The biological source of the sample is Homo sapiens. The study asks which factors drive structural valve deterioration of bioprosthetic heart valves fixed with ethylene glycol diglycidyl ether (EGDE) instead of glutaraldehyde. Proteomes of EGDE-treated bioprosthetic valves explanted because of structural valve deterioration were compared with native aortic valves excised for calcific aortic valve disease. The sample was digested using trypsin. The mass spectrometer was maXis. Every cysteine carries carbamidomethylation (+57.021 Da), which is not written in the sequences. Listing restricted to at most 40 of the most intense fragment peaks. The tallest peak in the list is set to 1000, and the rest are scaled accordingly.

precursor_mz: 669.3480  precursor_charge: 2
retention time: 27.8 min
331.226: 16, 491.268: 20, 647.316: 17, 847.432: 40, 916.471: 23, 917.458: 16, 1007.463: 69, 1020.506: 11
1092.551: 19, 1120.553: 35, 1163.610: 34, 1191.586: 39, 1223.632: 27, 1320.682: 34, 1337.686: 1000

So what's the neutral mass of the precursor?
1336.681 Da [(m/z − 1.00728) × 2].

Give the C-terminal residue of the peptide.
K, that is, lysine.

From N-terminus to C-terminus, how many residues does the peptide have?
Residue count: 11.

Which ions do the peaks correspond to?
y4+ at 491.268, b5+ at 647.316, b7+ at 847.432, b8+ at 1007.463, b9+ at 1120.553, b10+ at 1191.586, a9+ at 1092.551, prec+ at 1337.686

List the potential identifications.
LFRDDTVCLAK
Reliability: 0.99

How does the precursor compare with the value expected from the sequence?
Referenced to the computed m/z of 669.3477, the error is +0.4 ppm.

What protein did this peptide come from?
Serotransferrin (TF, P02787), residues 649 to 659.

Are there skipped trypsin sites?
Missed cleavages: 1; C-terminal to R3.